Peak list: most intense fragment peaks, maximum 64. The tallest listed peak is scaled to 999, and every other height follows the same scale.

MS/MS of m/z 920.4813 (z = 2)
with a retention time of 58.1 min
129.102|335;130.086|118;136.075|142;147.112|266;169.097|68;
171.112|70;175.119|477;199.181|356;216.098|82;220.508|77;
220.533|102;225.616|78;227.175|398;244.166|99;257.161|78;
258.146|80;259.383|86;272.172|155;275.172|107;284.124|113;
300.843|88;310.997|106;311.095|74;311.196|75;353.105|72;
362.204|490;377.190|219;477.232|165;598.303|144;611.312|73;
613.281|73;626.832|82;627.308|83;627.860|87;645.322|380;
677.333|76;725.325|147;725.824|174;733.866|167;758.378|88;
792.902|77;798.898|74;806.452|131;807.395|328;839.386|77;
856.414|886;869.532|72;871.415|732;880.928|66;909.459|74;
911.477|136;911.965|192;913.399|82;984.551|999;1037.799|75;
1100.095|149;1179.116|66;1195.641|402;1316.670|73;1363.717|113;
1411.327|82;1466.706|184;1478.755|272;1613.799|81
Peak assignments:
* 147.112 = y1
* 275.172 = y2
* 362.204 = y3
* 477.232 = y4
* 645.322 = y6
* 856.414 = y8
* 1466.706 = y13
* 733.866 = y13 2+
* 1613.799 = y14
* 807.395 = y14 2+
* 227.175 = b2
* 869.532 = b7
* 984.551 = b8
* 1195.641 = b10
* 1363.717 = b12
* 1478.755 = b13
* 129.102 = y1-H2O
* 130.086 = y1-NH3
* 257.161 = y2-H2O
* 258.146 = y2-NH3
* 627.308 = y6-H2O
* 839.386 = y8-NH3
* 798.898 = y14-NH3 2+
* 199.181 = a2
* 911.477 = parent-H2O 2+
* 911.965 = parent-NH3 2+
* 169.097 = int PA
* 216.098 = int SQ
* 284.124 = int PAD
* 611.312 = int PERID
Best candidate: LIFPERIDPNPADSQK (confident)
Mods: none
Formula: C82H130N22O26
Mass error: -2.5 ppm
Protein: TIP41-like protein (TIPRL, O75663)
Protein positions: 252-267
Measured neutral mass: 1838.948 Da
Residues the ladder does not order: P4-I7, P9-N10, P11-A12

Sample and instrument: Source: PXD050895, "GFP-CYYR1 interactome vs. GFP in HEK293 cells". The biological material was derived from Homo sapiens. Conditions of this sample: strain: HEK293; material: cell lysate; extract: GFP-Trap affinity pull-down. Proteolytic enzyme: trypsin. The peptide ions were fragmented by HCD; the mass spectrometer was Q Exactive HF-X.